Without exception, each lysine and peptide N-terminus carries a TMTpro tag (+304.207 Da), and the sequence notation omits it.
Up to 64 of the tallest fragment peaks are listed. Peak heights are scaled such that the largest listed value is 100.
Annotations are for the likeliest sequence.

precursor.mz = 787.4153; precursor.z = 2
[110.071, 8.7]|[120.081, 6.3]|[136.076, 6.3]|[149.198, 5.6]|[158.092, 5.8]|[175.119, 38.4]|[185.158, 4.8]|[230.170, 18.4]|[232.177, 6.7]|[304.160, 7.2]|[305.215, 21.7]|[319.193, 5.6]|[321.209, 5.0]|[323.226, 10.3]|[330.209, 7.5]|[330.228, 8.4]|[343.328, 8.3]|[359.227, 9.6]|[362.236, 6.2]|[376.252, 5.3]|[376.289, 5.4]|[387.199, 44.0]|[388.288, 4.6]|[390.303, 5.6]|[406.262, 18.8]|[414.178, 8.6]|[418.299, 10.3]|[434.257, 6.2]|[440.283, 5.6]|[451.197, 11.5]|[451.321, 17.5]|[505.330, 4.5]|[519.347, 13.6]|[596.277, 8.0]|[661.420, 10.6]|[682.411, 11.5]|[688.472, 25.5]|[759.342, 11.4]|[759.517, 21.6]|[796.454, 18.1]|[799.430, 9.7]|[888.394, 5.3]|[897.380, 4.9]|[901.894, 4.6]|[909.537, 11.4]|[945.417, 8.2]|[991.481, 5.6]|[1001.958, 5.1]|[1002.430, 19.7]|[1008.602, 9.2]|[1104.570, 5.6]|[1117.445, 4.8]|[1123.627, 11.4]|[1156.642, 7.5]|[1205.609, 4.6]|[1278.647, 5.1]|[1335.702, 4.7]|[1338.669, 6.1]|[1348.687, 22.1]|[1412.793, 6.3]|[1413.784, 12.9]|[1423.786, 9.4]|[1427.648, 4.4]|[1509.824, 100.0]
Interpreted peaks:
  175.119 y1 +R
  304.160 y2 +E
  451.197 y3 +M[+15.9949]
  406.262 b1 +T
  519.347 b2 +I
  682.411 b3 +Y
  796.454 b4 +N
  909.537 b5 +L
  1008.602 b6 +V
  1123.627 b7 +D
  158.092 y1-17
  387.199 y3-64
  991.481 y8-64
  1104.570 y9-64
  136.076 Y immonium
  305.215 whole tag
Rank 1: TIYNLVDM[+15.9949]ER 99%
Mods: oxidation on M8
Elemental formula: C62[13C]7H113N15[15N]2O22S
Explained intensity: 32%
Cleavages seen: 9 of 9
From protein: Integrator complex subunit 13 (IntS13, Q8QZV7)
Position in protein: 497-506
Protein's organism: Mus musculus
Precursor neutral mass: 1572.816 Da

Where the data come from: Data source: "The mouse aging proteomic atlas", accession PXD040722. Source species: Mus musculus. The sample: strain: C57BL/6J; genotype: wild type; mixed in run: ages 6, 15, 24 and 30 months. Peptides were generated by digestion with trypsin. Run on Orbitrap Fusion Lumos.